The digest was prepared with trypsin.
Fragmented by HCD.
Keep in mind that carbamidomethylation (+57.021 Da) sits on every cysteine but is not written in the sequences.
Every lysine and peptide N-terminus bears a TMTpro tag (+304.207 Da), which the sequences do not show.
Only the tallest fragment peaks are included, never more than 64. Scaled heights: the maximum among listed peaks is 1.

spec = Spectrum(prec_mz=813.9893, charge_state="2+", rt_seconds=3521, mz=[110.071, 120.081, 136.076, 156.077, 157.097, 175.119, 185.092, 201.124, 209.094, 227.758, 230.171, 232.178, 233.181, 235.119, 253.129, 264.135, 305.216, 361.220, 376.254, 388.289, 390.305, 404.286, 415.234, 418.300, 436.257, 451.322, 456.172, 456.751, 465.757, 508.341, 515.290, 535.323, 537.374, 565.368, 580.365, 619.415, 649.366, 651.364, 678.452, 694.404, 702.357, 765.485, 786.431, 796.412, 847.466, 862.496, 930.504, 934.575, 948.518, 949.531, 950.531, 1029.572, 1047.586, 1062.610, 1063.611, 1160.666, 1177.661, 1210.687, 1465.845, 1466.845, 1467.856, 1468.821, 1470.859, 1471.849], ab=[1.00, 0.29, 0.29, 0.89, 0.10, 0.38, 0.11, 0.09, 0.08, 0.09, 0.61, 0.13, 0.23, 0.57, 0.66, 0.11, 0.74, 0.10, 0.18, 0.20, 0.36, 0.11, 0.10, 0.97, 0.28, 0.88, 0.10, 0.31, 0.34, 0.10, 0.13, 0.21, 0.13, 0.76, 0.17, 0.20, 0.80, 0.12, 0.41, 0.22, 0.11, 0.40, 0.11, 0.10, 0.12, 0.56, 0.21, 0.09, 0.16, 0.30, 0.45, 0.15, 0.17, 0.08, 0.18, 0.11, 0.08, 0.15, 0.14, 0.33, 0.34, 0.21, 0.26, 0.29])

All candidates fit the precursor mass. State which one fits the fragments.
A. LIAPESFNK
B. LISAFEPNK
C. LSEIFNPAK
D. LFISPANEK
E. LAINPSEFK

D, which is LFISPANEK.

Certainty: 99%
Assignments: 418.300 (b1), 451.322 (y1), 565.368 (b2), 305.216 (whole tag), 862.496 (y5), 678.452 (b3), 765.485 (b4), 390.305 (a1), 949.531 (y6), 120.081 (imm. F), 694.404 (y3), 580.365 (y2), 537.374 (a2), 1062.610 (y7)